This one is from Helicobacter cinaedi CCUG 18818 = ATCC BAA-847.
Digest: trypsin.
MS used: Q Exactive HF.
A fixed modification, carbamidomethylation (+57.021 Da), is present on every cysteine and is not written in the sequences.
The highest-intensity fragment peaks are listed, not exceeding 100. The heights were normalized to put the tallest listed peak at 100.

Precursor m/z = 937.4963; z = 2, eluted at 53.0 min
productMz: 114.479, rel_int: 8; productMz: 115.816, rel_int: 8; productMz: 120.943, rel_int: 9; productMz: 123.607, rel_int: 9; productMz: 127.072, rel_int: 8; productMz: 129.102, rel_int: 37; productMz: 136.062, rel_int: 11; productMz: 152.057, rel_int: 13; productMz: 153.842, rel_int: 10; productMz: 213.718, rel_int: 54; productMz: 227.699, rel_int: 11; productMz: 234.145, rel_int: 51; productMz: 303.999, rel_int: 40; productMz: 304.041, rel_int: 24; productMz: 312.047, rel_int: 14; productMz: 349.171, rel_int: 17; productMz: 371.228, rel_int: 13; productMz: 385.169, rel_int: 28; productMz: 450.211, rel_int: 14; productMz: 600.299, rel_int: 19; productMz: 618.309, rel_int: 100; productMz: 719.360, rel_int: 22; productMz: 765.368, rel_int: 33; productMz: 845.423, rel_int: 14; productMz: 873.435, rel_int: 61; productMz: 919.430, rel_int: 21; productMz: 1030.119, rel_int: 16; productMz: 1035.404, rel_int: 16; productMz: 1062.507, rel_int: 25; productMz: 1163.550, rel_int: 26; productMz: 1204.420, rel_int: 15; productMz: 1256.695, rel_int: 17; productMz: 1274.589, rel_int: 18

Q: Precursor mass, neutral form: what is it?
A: 1872.978 Da; that is (m/z − 1.00728) times 2.

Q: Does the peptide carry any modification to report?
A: No modifications to list.

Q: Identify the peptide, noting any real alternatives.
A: {"KLEIVQTSNAATPATDSK": 0.99}

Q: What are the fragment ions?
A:
ion	m/z
y1-H2O	129.10
y2	234.15
y3	349.17
b3	371.23
int PATD	385.17
y4	450.21
y6-H2O	600.30
y6	618.31
y7	719.36
y11	1062.51
y12	1163.55
b12	1256.70
y13-NH3	1274.59